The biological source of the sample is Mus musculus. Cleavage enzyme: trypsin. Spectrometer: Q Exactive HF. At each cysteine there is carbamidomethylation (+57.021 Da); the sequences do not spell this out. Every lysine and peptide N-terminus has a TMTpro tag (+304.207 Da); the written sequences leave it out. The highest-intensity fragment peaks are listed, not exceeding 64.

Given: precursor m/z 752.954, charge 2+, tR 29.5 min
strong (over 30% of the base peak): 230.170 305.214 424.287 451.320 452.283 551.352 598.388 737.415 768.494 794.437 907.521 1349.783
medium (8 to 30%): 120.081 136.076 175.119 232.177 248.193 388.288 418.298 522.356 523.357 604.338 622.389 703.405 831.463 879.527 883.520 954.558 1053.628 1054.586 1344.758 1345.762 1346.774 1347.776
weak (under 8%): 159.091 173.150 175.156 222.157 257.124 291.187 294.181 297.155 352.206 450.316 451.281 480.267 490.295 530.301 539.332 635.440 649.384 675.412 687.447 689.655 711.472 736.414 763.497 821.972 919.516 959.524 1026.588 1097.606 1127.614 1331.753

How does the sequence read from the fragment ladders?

Precursor at m/z 752.954 and 2+, hence neutral mass 1503.893 Da.

In the y series, reading runs from the C-terminus and begins at water plus a proton (19.018):
y1 451.320: +432.302 = K(+304.21)
y2 598.388: +147.068 = F
y3 711.472: +113.084 = L/I
y4 768.494: +57.022 = G
y5 883.520: +115.026 = D
y6 954.558: +71.038 = A
y7 1053.628: +99.070 = V
Step from the final y ion to the whole peptide (MH+): 451.27 = F with the terminal +304.21

Take a proton (1.007) as the start and read the b series from the N-terminus:
b1 452.283: +451.276 = F with the terminal +304.21
b2 551.352: +99.069 = V
b3 622.389: +71.037 = A
b4 737.415: +115.026 = D
b5 794.437: +57.022 = G
b6 907.521: +113.084 = L/I
b7 1054.586: +147.065 = F
Gap between the last b ion and the whole peptide (MH+, less water): 432.30 = K(+304.21)

So the match is FVADGIFK, and its mass works out to 1503.895 Da. Caveat: nothing in these steps tells L from I.

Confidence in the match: high
Explained peaks:
120.081  imm. F
305.214  whole tag
424.287  a1
451.320  y1
452.283  b1
523.357  a2
551.352  b2
598.388  y2
622.389  b3
711.472  y3
737.415  b4
768.494  y4
794.437  b5
879.527  a6
883.520  y5
907.521  b6
954.558  y6
1026.588  a7
1053.628  y7
1054.586  b7
Likely co-fragmented peptide: GQNVQQVSYAIGALAK [z=3] - b2 490.295, y2 522.356, b3 604.338, y3 635.440, b4 703.405, y5 763.497, b5 831.463, b6 959.524